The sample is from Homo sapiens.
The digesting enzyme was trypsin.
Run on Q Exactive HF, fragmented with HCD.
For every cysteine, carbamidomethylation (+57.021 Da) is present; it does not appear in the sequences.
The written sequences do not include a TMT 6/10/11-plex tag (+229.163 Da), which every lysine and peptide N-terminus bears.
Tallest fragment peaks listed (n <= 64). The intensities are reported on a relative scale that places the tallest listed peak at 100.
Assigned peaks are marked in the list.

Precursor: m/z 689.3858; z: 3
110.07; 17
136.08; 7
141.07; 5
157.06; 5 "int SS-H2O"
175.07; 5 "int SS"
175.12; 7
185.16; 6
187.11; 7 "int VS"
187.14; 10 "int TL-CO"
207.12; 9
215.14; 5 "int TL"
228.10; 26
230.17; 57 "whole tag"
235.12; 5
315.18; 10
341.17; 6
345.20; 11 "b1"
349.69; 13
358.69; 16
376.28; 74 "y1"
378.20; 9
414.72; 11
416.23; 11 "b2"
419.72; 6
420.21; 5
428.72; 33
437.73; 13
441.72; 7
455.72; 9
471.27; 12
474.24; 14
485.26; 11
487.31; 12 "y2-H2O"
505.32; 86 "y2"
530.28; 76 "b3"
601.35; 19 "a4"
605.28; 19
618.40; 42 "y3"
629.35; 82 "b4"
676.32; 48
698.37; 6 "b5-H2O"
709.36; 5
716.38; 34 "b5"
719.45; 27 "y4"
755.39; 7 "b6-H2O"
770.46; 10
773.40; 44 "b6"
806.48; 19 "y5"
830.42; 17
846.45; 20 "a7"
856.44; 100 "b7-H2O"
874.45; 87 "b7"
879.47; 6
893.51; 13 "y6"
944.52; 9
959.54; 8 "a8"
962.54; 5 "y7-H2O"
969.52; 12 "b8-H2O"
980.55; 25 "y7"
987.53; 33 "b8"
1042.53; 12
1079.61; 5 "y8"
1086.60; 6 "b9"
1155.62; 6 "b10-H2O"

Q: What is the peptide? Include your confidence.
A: DANVSGTLVSSSTLEK (0.99)